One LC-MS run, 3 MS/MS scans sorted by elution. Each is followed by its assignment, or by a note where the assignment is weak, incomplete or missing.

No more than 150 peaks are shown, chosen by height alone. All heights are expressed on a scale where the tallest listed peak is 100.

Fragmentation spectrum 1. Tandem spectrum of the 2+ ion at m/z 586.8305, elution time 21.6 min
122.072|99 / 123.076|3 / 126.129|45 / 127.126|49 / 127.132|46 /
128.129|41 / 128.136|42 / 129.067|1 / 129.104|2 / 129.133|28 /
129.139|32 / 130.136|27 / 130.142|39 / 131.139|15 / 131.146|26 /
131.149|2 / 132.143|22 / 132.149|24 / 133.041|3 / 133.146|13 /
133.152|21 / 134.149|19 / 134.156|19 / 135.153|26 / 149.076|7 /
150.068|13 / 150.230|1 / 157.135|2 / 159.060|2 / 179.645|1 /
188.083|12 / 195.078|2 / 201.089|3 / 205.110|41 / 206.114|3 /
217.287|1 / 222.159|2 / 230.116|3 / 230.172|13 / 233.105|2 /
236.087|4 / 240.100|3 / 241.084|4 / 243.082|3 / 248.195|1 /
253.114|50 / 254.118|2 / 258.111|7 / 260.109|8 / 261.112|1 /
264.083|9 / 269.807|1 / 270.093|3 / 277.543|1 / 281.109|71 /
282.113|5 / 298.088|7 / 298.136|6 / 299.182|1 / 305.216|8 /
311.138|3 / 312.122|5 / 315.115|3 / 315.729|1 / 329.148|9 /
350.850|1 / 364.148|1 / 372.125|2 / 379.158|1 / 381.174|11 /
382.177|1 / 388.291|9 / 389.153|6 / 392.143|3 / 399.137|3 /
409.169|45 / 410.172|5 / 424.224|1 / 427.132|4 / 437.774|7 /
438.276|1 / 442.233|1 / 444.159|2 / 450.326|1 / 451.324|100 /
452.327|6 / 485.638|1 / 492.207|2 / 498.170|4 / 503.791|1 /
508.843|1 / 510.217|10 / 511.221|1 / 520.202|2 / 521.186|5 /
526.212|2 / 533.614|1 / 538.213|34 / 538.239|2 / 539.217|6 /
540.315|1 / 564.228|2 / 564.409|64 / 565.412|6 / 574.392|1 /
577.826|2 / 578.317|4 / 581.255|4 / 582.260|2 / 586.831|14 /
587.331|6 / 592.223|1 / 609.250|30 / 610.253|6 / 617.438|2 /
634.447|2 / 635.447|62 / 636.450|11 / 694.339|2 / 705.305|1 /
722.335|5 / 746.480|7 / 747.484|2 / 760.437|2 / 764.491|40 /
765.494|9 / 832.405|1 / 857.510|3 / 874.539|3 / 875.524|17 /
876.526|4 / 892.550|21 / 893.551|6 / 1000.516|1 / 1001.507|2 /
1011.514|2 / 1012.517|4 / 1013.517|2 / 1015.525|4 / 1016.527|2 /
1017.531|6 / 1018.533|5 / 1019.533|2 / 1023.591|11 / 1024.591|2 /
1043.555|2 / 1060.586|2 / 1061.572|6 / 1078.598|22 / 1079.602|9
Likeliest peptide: (+42.01)-MNHSPLK(+304.21)
Probability: 65%
Fragment assignments:
mz,ion
451.324,y1
564.409,y2
609.250,b5
722.335,b6
270.093,b2-H2O
592.223,b5-NH3
705.305,b6-NH3
260.109,a2
577.826,precursor-H2O²⁺
578.317,precursor-NH3²⁺
305.216,tag ion
126.129,tag reporter
127.126,tag reporter
127.132,tag reporter
128.129,tag reporter
128.136,tag reporter
129.133,tag reporter
129.139,tag reporter
130.136,tag reporter
130.142,tag reporter
131.139,tag reporter
131.146,tag reporter
131.149,tag reporter
132.143,tag reporter
132.149,tag reporter
133.146,tag reporter
133.152,tag reporter
134.149,tag reporter
134.156,tag reporter
135.153,tag reporter
261.112,a2 iso1
452.327,y1 iso1
565.412,y2 iso1
610.253,b5 iso1

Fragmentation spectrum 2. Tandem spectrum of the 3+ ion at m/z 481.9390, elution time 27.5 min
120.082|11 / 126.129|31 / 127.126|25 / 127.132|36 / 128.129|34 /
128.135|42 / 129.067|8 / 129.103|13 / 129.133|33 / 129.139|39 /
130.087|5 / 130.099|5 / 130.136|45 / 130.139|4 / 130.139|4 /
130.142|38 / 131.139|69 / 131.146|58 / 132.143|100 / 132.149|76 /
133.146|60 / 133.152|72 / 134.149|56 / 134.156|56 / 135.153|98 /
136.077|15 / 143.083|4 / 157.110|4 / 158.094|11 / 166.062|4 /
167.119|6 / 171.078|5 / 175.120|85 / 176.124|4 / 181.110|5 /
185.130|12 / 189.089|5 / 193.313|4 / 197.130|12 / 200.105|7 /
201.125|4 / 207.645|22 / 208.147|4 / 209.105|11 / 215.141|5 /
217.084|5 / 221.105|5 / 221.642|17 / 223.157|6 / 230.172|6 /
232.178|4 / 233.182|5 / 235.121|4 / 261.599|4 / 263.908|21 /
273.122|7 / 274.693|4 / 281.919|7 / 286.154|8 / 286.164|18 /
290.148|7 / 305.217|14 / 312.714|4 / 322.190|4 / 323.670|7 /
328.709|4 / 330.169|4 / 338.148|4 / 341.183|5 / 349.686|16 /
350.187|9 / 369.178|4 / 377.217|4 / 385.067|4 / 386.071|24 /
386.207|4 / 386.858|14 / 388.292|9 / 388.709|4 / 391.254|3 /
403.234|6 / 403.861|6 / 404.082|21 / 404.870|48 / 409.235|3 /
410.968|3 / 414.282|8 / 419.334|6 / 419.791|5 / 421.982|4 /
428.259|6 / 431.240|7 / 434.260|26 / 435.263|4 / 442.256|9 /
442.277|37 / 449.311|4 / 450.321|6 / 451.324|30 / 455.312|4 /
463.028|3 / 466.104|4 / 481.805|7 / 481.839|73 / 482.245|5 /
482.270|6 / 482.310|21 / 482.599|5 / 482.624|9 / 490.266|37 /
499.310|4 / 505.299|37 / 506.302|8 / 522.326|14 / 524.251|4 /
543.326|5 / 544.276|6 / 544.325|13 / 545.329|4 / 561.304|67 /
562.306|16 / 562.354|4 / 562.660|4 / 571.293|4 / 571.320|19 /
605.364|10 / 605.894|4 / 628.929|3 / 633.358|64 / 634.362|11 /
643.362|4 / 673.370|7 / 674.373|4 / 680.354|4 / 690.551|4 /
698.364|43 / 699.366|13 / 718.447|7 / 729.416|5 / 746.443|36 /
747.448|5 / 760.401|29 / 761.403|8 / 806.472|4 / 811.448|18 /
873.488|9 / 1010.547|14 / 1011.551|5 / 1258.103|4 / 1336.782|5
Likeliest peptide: (+304.21)-EAQLHASLDR
Probability: 99%
PTMs: a TMTpro tag on the N-terminus
Calculated mass: 1442.7802 Da
Order not shown by the fragments: none
Fragment assignments:
mz,ion
175.120,y1
290.148,y2
403.234,y3
490.266,y4
561.304,y5
698.364,y6
349.686,y6²⁺
811.448,y7
1010.547,y9
434.260,b1
505.299,b2
633.358,b3
746.443,b4
442.256,b5²⁺
157.110,y1-H2O
158.094,y1-NH3
273.122,y2-NH3
386.207,y3-NH3
544.276,y5-NH3
680.354,y6-H2O
729.416,b4-NH3
605.364,a3
718.447,a4
181.110,internal-HA-CO
200.105,internal-AQ
201.125,internal-SL
209.105,internal-HA
322.190,internal-LHA
305.217,tag ion
126.129,tag reporter
127.126,tag reporter
127.132,tag reporter
128.129,tag reporter
128.135,tag reporter
129.133,tag reporter
129.139,tag reporter
130.136,tag reporter
130.139,tag reporter
130.139,tag reporter
130.142,tag reporter
131.139,tag reporter
131.146,tag reporter
132.143,tag reporter
132.149,tag reporter
133.146,tag reporter
133.152,tag reporter
134.149,tag reporter
134.156,tag reporter
135.153,tag reporter
176.124,y1 iso1
350.187,y6²⁺ iso1
435.263,b1 iso1
506.302,b2 iso1
562.306,y5 iso1
634.362,b3 iso1
699.366,y6 iso1
747.448,b4 iso1
1011.551,y9 iso1

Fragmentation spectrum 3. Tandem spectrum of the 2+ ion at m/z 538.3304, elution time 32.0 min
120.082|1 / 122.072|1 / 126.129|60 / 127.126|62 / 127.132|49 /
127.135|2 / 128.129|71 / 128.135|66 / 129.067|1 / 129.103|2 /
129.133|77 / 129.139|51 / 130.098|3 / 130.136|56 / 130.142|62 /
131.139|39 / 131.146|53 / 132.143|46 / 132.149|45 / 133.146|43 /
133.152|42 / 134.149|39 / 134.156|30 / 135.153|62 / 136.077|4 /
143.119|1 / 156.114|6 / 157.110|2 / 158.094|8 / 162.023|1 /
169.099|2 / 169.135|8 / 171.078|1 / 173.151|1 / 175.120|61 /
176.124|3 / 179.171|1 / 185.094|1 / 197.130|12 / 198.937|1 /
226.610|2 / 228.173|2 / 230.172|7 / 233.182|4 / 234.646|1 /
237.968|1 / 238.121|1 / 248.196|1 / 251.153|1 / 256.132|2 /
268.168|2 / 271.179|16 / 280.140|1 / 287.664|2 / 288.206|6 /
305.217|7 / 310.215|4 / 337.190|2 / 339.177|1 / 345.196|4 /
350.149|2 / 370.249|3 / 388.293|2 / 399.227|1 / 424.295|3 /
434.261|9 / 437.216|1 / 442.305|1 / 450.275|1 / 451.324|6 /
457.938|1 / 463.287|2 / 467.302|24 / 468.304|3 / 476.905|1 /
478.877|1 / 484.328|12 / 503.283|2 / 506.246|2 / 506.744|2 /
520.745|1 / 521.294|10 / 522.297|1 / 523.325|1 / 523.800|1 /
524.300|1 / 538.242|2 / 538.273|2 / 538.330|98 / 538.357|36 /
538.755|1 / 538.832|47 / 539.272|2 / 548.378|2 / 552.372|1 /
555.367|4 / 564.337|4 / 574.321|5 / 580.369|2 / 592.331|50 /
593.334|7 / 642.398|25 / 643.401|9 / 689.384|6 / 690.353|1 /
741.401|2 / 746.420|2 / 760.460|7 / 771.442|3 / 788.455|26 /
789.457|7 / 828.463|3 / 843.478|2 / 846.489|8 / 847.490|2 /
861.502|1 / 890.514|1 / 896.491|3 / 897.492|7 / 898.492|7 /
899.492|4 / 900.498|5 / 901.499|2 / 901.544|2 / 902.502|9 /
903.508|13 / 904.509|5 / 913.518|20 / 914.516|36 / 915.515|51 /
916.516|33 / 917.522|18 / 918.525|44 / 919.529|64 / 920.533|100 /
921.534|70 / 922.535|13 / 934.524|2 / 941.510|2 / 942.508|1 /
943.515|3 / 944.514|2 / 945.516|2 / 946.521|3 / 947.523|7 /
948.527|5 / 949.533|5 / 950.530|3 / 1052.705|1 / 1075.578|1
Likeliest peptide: (+304.21)-ESAPVIR
Probability: 50%
Runners-up: (+304.21)-ESAPVLR (confidence 50%)
The sequence fits with Ile and with Leu.
Fragment assignments (best match):
mz,ion
175.120,y1
288.206,y2
484.328,y4
555.367,y5
642.398,y6
434.261,b1
521.294,b2
592.331,b3
689.384,b4
788.455,b5
901.544,b6
157.110,y1-H2O
158.094,y1-NH3
271.179,y2-NH3
370.249,y3-NH3
467.302,y4-NH3
503.283,b2-H2O
574.321,b3-H2O
564.337,a3
760.460,a5
538.330,precursor²⁺
238.121,internal-SAP-H2O
256.132,internal-SAP
268.168,internal-APV
310.215,internal-PVI
305.217,tag ion
126.129,tag reporter
127.126,tag reporter
127.132,tag reporter
127.135,tag reporter
128.129,tag reporter
128.135,tag reporter
129.133,tag reporter
129.139,tag reporter
130.136,tag reporter
130.142,tag reporter
131.139,tag reporter
131.146,tag reporter
132.143,tag reporter
132.149,tag reporter
133.146,tag reporter
133.152,tag reporter
134.149,tag reporter
134.156,tag reporter
135.153,tag reporter
176.124,y1 iso1
468.304,y4-NH3 iso1
522.297,b2 iso1
538.832,precursor²⁺ iso1
593.334,b3 iso1
643.401,y6 iso1
789.457,b5 iso1

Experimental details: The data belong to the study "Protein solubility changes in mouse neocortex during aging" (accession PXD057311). The sample under study is from Mus musculus. Neocortex tissue fractions run on short gels, in-gel trypsin digestion, TMT 18-plex labelling, pooling, basic pH reverse phase fractionation, nano C18 LC-MS/MS (90 min gradient) in data-dependent HCD mode on an Orbitrap. Proteins were subjected to digestion with trypsin. Precursors were fragmented using HCD; instrument: Orbitrap Exploris 480.